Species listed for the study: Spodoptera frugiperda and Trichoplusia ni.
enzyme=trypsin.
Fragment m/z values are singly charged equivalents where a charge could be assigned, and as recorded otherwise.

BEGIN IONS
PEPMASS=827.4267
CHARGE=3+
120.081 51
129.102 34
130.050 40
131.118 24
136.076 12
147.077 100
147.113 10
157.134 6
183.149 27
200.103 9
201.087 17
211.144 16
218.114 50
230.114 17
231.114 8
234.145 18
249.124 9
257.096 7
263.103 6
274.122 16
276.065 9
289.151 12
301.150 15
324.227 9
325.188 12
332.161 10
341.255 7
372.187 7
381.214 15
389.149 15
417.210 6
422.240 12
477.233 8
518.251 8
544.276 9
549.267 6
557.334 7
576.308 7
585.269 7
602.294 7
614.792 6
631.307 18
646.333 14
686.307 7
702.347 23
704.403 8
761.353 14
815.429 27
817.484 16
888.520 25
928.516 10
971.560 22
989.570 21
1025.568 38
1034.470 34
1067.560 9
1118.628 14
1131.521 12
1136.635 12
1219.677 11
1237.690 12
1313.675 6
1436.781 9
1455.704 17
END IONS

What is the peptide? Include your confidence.
LC(+57.02)DFINRDPPLNPLLASYFSK
Certainty: high

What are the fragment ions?
120.081: Imm-F | 129.102: y1-H2O | 136.076: Imm-Y | 147.113: y1 | 234.145: y2 | 274.122: b2 | 324.227: int. PLL | 325.188: int. PLN | 381.214: y3 | 389.149: b3 | 422.240: int. PPLN | 544.276: y4 | 614.792: b10++ | 631.307: y5 | 702.347: y6 | 815.429: y7 | 928.516: y8 | 1025.568: y9 | 1034.470: b8 | 1131.521: b9 | 1455.704: b12

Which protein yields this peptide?
SFRICE_003851 (SFRICE_003851, A0A2H1VWP9, Spodoptera frugiperda), residues 106 to 126; number of other genes with the same peptide: 1.